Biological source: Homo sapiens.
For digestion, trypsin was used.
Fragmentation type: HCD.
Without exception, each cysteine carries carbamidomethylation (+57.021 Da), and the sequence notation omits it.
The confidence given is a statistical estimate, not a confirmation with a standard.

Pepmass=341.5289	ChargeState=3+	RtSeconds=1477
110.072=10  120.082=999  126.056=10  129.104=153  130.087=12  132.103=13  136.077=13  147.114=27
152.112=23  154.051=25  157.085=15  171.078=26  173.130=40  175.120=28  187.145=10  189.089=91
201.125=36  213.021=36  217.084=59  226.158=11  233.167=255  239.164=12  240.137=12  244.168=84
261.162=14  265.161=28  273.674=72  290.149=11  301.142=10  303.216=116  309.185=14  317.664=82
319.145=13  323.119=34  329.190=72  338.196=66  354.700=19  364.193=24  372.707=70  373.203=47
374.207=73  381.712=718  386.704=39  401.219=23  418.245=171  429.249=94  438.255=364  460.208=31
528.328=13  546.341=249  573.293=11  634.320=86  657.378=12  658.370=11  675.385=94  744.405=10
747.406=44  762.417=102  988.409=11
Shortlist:
- FLSEKDRK [0.99]
Mods: none; Elemental formula: C45H75N13O14; Calculated mass: 1021.5556 Da; Precursor error: +9.0 ppm; Intensity explained: 83%; Protein match: UDP-glucuronic acid decarboxylase 1 (UXS1, Q8NBZ7); Residues: 82-89; Protein's organism: Homo sapiens; Observed mass: 1021.565 Da; Stretches of unproven order: none
Assignments:
* 120.082 = F immonium
* 381.712 = y6 2+
* 438.255 = y7 2+
* 233.167 = a2
* 546.341 = y4
* 418.245 = y3
* 129.104 = y1-H2O
* 303.216 = y2
* 762.417 = y6
* 429.249 = y7-H2O 2+
* 675.385 = y5
* 189.089 = int(SE-CO)
* 329.190 = y5-H2O 2+
* 273.674 = y4 2+
* 372.707 = y6-H2O 2+
* 338.196 = y5 2+
* 217.084 = int(SE)
* 173.130 = int(LS-CO)
* 201.125 = int(LS)
* 460.208 = int(SEKD)
* 265.161 = y4-NH3 2+
* 147.114 = y1
* 152.112 = y2 2+
* 401.219 = y3-NH3
* 261.162 = b2
* 528.328 = y4-H2O
* 130.087 = y1-NH3
* 657.378 = y5-H2O
* 744.405 = y6-H2O